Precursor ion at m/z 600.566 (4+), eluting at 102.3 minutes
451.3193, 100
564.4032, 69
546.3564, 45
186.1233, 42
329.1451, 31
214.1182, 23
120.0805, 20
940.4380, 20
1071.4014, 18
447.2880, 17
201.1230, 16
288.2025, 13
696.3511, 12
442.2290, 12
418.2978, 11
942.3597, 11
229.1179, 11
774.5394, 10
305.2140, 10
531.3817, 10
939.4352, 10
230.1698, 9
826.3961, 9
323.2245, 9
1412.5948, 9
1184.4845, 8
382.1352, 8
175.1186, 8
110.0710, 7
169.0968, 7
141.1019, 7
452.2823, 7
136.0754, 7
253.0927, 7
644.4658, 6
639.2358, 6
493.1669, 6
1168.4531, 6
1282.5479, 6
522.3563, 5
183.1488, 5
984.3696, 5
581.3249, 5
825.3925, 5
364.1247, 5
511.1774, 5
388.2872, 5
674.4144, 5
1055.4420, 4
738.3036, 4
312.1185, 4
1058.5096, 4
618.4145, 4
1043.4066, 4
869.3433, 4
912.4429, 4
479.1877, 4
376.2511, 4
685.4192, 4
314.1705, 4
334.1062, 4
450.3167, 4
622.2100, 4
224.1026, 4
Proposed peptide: NVDLLSDMVQEHDEPILK[TMTpro] 90%
PTMs: a TMTpro tag on K18
Elemental formula: C98[13C]7H172N24[15N]2O35S
Calculated monoisotopic mass: 2398.2375 Da
Matched intensity: 44%
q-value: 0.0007
Protein: Nucleosome assembly protein 1-like 1 (Nap1l1, P28656)
Protein positions: 177-194
Peak assignments: 451.3193 y1; 564.4032 y2; 186.1233 a2; 329.1451 b3; 214.1182 b2; 442.2290 b4; 774.5394 y4; 305.2140 tag ion; 382.1352 internal-EHD; 110.0710 immonium H; 364.1247 internal-EHD-H2O; 511.1774 internal-EHDE; 312.1185 b3-NH3; 479.1877 internal-HDEP; 334.1062 internal-SDM

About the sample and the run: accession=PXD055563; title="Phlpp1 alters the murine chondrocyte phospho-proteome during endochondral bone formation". Sampled organism(s): Mus musculus. Conditions of this sample: material: chondrocytes; extract: total protein (unenriched); fraction: 02. The peptides come from proteins digested with trypsin. Run on Orbitrap Fusion Lumos.